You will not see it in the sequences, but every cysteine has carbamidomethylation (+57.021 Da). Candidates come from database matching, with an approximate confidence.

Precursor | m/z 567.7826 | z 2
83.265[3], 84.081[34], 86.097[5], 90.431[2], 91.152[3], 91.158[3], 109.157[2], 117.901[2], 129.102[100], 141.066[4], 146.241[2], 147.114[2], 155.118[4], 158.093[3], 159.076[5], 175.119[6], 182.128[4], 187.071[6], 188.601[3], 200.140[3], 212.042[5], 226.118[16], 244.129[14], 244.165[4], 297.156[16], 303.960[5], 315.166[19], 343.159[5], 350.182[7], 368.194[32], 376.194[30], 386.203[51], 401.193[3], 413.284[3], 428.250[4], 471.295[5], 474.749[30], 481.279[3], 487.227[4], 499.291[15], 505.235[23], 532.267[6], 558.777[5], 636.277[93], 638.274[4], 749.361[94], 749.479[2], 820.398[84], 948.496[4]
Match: ADKAIMEGSGR
Chance of being right: 99%
Close rivals: nothing close
Mods: none
Molecular formula: C45H79N15O17S
Calculated monoisotopic mass: 1133.5499 Da
Precursor error: +0.7 ppm
Intensity explained: 76%
Cleavages seen: 8 of 10
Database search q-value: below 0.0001
Protein match: Myosin-binding protein C, slow-type (Mybpc1, A0A571BEN1)
Protein positions: 549-559
Organism: Mus musculus
Labelled peaks: Imm-K-NH3 = 84.081 | Imm-L/I = 86.097 | y1-NH3 = 158.093 | a2 = 159.076 | y1 = 175.119 | b2 = 187.071 | internal KA = 200.140 | internal DK = 244.129 | b3-H2O = 297.156 | b3 = 315.166 | b4-H2O = 368.194 | y4 = 376.194 | b4 = 386.203 | internal DKAI = 428.250 | a5 = 471.295 | y9²⁺ = 474.749 | b5-H2O = 481.279 | y5-H2O = 487.227 | b5 = 499.291 | y5 = 505.235 | y10²⁺ = 532.267 | parent-H2O²⁺ = 558.777 | y6 = 636.277 | y7 = 749.361 | y8 = 820.398 | y9 = 948.496

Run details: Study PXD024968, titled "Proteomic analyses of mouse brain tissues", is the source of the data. The sample under study is from Mus musculus. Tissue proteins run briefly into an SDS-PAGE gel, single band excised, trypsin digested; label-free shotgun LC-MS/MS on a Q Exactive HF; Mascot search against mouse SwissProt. Cleaved with trypsin. Mass spectrometer: Q Exactive HF. Fragmentation method: HCD.